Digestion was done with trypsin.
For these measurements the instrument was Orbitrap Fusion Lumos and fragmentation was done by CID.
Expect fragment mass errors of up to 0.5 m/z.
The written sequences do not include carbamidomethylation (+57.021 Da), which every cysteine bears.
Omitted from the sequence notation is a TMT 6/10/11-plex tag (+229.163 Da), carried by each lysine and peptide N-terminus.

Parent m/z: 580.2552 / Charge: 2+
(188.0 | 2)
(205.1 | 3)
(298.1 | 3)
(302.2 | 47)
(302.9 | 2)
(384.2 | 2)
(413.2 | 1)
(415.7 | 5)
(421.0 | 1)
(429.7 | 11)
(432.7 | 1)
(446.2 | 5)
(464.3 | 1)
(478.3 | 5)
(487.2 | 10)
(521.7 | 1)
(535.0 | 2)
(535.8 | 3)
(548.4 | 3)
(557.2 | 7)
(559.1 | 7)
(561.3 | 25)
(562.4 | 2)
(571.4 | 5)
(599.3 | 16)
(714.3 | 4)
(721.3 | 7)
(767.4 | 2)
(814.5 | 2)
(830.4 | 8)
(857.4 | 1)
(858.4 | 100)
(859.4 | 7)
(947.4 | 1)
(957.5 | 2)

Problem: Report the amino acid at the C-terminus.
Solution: Tryptophan [W].

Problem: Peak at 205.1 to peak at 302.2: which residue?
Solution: With a residue mass of 97.1, proline (P) matches the gap of 97.1.

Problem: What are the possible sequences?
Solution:
1. TDDCHPW (prob. 98%)

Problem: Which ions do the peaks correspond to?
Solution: [(205.1, "y1"), (302.2, "y2"), (599.3, "y4"), (714.3, "y5"), (446.2, "b2"), (561.3, "b3"), (721.3, "b4"), (858.4, "b5"), (429.7, "b5(2+)"), (478.3, "b6(2+)"), (830.4, "a5"), (571.4, "p-18(2+)"), (562.4, "b3 M+1"), (859.4, "b5 M+1")]